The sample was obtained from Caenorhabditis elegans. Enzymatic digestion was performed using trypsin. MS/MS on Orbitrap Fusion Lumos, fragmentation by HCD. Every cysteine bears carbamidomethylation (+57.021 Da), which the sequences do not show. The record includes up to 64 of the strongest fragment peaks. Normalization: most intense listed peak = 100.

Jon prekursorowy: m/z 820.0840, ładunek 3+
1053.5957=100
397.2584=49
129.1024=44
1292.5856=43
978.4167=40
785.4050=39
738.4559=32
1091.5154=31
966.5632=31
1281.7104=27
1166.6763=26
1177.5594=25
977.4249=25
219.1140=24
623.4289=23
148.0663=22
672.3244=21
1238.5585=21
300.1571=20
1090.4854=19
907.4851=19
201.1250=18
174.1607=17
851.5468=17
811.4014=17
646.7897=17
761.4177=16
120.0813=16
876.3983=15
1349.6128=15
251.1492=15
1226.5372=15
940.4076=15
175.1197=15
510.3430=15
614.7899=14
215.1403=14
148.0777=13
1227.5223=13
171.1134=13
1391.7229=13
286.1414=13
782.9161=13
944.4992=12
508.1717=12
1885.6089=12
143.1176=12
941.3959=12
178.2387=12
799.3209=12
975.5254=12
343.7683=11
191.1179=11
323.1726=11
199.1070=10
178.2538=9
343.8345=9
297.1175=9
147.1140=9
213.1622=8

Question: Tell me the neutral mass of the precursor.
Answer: The expression (m/z − 1.00728) × 3 evaluates to 2457.230 Da.

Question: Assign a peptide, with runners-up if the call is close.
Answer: VKEDAEISM[Oxidation]GTDISDIDLIHIK
Posterior probability: 0.99
Other contenders: none close

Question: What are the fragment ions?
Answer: y1-H2O+ 129.1024, y1+ 147.1140, internal IS 201.1250, y3+ 397.2584, y4+ 510.3430, y5+ 623.4289, b12++ 646.7897, b6+ 672.3244, y6+ 738.4559, b7+ 785.4050, y7+ 851.5468, y8+ 966.5632, y9+ 1053.5957, b20-NH3++ 1091.5154, y10+ 1166.6763, b11+ 1177.5594, y11+ 1281.7104, b12+ 1292.5856

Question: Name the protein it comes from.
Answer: Nop domain-containing protein (nol-58, O45012), residues 232 to 253.

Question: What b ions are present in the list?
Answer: b6, b7, b11 and b12.

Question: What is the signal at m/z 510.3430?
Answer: The peak at m/z 510.3430 comes from y4+, that is, the last 4 residues (IHIK), charge 1+.

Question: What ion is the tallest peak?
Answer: m/z 1053.5957 is due to y9+, that is, the last 9 residues (SDIDLIHIK), charge 1+.